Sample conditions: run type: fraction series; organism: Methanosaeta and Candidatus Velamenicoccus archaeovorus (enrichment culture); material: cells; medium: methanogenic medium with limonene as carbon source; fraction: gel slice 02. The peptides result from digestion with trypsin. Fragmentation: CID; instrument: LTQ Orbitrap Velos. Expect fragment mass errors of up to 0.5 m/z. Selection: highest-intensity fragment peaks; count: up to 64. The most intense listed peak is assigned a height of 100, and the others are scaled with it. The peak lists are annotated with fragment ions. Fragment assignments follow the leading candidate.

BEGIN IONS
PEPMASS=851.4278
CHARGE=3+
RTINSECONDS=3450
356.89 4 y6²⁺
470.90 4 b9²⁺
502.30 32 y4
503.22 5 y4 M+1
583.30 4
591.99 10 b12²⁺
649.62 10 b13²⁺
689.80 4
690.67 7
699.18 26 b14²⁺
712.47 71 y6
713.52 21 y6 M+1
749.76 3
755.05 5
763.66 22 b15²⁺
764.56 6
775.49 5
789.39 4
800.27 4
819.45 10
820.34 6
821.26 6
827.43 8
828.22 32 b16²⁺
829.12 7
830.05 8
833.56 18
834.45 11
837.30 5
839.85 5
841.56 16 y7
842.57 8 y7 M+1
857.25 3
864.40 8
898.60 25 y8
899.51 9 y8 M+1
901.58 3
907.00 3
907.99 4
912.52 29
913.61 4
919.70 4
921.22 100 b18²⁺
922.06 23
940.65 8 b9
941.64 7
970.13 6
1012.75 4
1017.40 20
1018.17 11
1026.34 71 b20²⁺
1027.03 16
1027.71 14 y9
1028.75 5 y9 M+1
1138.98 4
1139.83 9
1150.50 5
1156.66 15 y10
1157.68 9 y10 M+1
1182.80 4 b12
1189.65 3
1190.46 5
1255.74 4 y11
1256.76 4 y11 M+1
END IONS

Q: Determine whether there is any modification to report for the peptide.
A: No, there is none to report.

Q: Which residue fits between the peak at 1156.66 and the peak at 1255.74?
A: Between the peaks lies a gap of 99.08, matching valine (V), for which the residue mass is 99.07.

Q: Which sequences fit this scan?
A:
1. RPNFAAGLLGNADVEEGEPLPETR: 0.99

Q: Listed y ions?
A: y4, y6, y7, y8, y9, y10 and y11.

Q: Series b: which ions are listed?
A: b9, b12, b13, b14, b15, b16, b18 and b20.